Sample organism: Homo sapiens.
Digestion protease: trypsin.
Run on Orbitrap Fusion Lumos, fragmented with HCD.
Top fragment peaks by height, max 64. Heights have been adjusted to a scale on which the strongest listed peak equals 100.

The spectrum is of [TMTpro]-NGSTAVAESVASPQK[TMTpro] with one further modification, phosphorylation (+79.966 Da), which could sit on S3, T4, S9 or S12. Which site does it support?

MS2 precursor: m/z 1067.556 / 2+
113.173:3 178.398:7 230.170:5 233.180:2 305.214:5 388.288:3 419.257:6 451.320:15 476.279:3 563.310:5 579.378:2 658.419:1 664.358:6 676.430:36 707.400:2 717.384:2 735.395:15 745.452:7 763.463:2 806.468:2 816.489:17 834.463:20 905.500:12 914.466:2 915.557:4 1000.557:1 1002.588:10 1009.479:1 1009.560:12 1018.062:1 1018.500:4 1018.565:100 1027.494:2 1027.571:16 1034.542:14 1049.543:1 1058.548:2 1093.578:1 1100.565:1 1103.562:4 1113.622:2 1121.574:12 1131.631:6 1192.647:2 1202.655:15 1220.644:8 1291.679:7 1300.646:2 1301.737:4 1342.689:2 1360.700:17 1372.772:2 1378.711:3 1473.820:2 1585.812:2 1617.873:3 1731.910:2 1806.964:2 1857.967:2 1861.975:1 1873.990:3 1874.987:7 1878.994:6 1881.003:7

b9 at 1121.574, b10 at 1220.644 and b11 at 1291.679 can be explained by S12 but not by S9. With the modification on S12 there is a fit to b5 at 735.395, b6 at 834.463 and b8 at 1034.542; with it on T4 there is not. The fragment evidence, b5 at 735.395, b6 at 834.463 and b8 at 1034.542, agrees with S12 but not with S3. The modification resides on S12; written in full, [TMTpro]-NGSTAVAESVAS[Phospho]PQK[TMTpro].

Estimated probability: 0.99
Fragment matches: 305.21 = cleaved tag | 419.26 = b1 | 451.32 = y1 | 476.28 = b2 | 563.31 = b3 | 579.38 = y2 | 658.42 = y3-18 | 664.36 = b4 | 676.43 = y3 | 707.40 = a5 | 717.38 = b5-18 | 735.40 = b5 | 745.45 = y4-98 | 806.47 = a6 | 816.49 = y5-98 | 834.46 = b6 | 905.50 = b7 | 914.47 = y5 | 915.56 = y6-98 | 1002.59 = y7-98 | 1018.57 = precursor-98(2+) | 1034.54 = b8 | 1058.55 = precursor-18(2+) | 1093.58 = a9 | 1100.57 = y7 | 1103.56 = b9-18 | 1121.57 = b9 | 1131.63 = y8-98 | 1192.65 = a10 | 1220.64 = b10 | 1291.68 = b11 | 1300.65 = y9 | 1301.74 = y10-98 | 1360.70 = b12-98 | 1372.77 = y11-98 | 1473.82 = y12-98 | 1585.81 = b14-98 | 1617.87 = y14-98